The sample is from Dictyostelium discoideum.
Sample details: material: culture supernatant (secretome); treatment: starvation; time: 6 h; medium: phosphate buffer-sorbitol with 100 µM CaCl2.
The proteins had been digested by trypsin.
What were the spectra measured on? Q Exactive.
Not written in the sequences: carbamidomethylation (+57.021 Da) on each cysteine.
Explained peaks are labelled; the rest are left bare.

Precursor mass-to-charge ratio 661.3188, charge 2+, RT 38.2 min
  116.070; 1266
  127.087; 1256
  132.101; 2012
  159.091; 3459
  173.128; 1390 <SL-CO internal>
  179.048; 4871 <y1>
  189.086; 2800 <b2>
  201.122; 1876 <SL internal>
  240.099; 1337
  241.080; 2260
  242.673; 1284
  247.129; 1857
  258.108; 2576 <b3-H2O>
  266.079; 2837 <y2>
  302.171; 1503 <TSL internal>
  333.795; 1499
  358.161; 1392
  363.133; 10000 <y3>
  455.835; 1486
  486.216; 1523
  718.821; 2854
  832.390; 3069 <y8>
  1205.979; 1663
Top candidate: STSLTPITGTPSC, probability 90%
Modified residues: only the fixed ones
Precursor mass error: -0.1 ppm
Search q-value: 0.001
Protein's organism: Dictyostelium discoideum
Observed mass: 1320.623 Da